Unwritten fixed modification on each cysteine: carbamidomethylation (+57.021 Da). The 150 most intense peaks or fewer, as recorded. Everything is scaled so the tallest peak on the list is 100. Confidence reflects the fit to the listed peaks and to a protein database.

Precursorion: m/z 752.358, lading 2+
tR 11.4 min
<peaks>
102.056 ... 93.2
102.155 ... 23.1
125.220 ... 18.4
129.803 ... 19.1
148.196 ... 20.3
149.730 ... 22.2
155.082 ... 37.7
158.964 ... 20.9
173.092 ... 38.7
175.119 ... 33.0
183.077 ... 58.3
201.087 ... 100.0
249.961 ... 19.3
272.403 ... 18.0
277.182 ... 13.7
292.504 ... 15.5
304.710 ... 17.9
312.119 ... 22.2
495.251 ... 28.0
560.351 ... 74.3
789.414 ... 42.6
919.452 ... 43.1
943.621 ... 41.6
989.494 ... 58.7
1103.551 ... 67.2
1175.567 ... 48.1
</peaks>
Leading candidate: EAEANAENDKKER - secure
PTMs: none
Calculated monoisotopic mass: 1502.6961 Da
Matched intensity: 62%
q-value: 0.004
From protein: Chaperone protein DnaK (dnaK, A0AA87TFF2)
Location: 511-523
Observed mass: 1502.701 Da
Order not shown by the fragments: E1-A2, E3-A4, A6-E7, N8-D9, K10-E12
Ions assigned:
* 201.087 = b2
* 102.056 = a1
* 560.351 = y4
* 1103.551 = y9
* 989.494 = y8
* 183.077 = b2-H2O
* 789.414 = y6
* 173.092 = a2
* 175.119 = y1
* 495.251 = y8^2+
* 312.119 = b3-H2O

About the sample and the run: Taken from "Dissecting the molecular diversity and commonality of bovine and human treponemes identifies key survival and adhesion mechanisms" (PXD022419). The sample: organism: Treponema sp. T19; material: cell pellet. Enzyme used for proteolysis: trypsin. MS/MS acquired on Q Exactive.